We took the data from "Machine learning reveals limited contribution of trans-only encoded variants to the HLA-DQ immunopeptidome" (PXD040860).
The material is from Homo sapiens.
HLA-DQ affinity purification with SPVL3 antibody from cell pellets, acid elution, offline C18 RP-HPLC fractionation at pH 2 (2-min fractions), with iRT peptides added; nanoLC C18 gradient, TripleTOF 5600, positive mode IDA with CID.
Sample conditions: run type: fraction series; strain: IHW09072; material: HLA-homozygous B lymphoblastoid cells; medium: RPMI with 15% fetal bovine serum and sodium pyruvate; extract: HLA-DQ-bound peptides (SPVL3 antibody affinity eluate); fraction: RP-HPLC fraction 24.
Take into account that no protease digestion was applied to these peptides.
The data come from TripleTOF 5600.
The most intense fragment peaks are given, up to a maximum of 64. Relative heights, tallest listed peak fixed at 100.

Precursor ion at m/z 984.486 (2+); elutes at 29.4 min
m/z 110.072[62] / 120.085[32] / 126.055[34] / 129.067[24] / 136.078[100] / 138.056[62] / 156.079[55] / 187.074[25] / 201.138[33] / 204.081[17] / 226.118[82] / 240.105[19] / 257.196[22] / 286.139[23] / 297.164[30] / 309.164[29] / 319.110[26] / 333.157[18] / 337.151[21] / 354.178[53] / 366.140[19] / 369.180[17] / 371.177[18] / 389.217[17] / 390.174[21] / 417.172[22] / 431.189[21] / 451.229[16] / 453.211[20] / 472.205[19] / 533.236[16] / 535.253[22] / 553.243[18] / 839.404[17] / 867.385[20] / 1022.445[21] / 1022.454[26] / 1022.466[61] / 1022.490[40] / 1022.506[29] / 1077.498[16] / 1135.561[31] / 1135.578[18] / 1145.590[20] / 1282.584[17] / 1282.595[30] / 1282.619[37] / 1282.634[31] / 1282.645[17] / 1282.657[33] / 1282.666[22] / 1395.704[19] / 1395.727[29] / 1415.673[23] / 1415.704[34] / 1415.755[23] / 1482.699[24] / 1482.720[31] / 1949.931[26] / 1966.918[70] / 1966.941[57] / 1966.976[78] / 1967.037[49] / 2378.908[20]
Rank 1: EGVAESLFLPRTDYSFH
ID confidence: almost certain, 99%
Elemental formula: C90H130N22O28
Monoisotopic mass: 1966.9425 Da
Matched intensity: 27%
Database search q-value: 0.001
Protein match: HLA class II histocompatibility antigen, DP alpha 1 chain (HLA-DPA1, P20036)
Residues: 161-177
Protein's organism: Homo sapiens
Observed mass: 1966.957 Da
Identified fragments: y1 at 156.079 | y3 at 390.174 | y4 at 553.243 | y8 at 1022.466 | y9 at 1135.561 | y10 at 1282.619 | y11 at 1395.704 | y12 at 1482.720 | b2 at 187.074 | b3 at 286.139 | b13 at 1415.704 | b12-H2O at 1282.666 | imm. H at 110.072 | imm. Y at 136.078